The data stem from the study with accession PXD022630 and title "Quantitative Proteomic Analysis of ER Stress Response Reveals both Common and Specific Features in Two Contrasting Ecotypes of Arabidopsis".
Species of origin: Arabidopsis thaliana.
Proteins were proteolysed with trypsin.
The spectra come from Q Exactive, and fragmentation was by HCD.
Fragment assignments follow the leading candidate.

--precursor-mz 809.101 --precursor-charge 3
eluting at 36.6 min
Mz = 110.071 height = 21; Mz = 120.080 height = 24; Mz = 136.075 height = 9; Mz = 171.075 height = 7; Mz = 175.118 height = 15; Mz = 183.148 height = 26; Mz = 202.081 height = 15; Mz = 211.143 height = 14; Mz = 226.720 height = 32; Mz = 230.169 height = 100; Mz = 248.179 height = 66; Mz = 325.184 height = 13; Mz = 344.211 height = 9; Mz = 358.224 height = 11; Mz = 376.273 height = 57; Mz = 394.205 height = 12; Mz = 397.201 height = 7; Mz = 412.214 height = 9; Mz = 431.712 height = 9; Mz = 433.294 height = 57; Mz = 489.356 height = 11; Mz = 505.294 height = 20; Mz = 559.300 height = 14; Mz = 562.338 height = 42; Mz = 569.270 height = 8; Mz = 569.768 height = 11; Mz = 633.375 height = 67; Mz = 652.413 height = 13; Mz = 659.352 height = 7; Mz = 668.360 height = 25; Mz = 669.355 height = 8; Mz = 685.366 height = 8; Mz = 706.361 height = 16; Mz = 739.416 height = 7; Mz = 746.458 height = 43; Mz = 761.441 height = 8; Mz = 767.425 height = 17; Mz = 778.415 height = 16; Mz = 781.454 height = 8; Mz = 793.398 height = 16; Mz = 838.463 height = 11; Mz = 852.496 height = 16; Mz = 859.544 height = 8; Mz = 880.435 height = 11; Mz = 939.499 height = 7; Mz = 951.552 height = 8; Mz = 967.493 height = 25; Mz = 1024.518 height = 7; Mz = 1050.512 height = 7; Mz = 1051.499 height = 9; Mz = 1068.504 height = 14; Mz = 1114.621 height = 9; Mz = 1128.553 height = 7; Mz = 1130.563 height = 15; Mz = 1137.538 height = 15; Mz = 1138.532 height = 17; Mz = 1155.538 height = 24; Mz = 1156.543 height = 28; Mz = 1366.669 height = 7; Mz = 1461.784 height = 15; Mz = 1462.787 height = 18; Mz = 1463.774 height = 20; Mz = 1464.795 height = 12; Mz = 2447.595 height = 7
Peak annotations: 376.27 [y1], 433.29 [y2], 562.34 [y3], 633.38 [y4], 746.46 [y5], 859.54 [y6], 344.21 [b1], 559.30 [b3], 706.36 [b4], 793.40 [b5], 880.44 [b6], 1068.50 [b8], 1155.54 [b9], 1050.51 [b8-H2O], 1051.50 [b8-NH3], 1137.54 [b9-H2O], 1138.53 [b9-NH3], 325.18 [int(PIN)], 412.21 [int(SPIN)], 120.08 [imm. F], 230.17 [cleaved tag], 1156.54 [b9 iso1]
Proposed peptide: (tmt)-NNTFSSSTSPINSLLAEGK(tmt)
Reliability: 99%
Modified residues: a TMT 6/10/11-plex tag on the N-terminus and a TMT 6/10/11-plex tag on K19
Theoretical neutral mass: 2424.2902 Da
Explained intensity: 50%
Bond coverage: 13 of 18
Neutral mass: 2424.281 Da
Order taken from the database: N2-T3, S7-T8, P10-S13